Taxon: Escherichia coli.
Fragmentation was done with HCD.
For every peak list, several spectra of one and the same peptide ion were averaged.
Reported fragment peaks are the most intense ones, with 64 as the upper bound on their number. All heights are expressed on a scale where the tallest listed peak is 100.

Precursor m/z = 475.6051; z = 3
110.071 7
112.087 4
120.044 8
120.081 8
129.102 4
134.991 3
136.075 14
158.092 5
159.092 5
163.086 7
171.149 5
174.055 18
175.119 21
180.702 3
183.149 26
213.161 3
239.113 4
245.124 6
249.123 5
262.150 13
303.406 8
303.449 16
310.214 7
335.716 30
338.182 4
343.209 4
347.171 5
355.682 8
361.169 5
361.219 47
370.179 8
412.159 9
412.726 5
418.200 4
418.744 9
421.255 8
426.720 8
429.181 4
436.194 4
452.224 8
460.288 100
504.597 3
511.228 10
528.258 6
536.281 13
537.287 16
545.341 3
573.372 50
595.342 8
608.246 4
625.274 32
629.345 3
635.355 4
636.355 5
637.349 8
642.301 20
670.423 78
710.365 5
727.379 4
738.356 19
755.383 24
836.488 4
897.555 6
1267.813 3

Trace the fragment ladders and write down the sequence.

The neutral mass of the precursor (m/z 475.6051, 3+) is 1423.793 Da.

y series (read from the C-terminus; start 19.018, water plus a proton):
y1 175.119: +156.101 = R
y2 262.150: +87.031 = S
y3 361.219: +99.069 = V
y4 460.288: +99.069 = V
y5 573.372: +113.084 = L/I
y6 670.423: +97.051 = P
y8 897.555: +227.132 = a gap that could be A + R, or L/I + N, or Q + V
Taking the last y ion from MH+ leaves 527.25 = an open gap

The b ladder begins at 1.007 (a proton) and is read from the N-terminus:
b? 528.258: +527.251 = an open gap
b? 642.301: +114.043 = N
b? 755.383: +113.082 = L/I

From these steps alone: <gap 527.251>NLPLVVSR. I and L are not distinguished.

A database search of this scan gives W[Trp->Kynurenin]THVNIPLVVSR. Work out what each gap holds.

527.251 Da is W[Trp->Kynurenin]THV, whose residues add up to 527.249.
The whole peptide comes to 1423.794 Da, against 1423.793 measured.

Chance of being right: 0.99
Assigned peaks:
110.071 → immonium H
112.087 → immonium R-NH3
158.092 → y1-NH3
159.092 → immonium W
163.086 → a1
175.119 → y1
213.161 → internal LV
239.113 → internal TH
245.124 → y2-NH3
262.150 → y2
310.214 → internal PLV
335.716 → y6 2+
338.182 → internal THV
343.209 → y3-H2O
361.219 → y3
426.720 → b7 2+
452.224 → internal THVN
460.288 → y4
528.258 → b4
573.372 → y5
625.274 → b5-NH3
642.301 → b5
670.423 → y6
727.379 → a6
738.356 → b6-NH3
755.383 → b6
897.555 → y8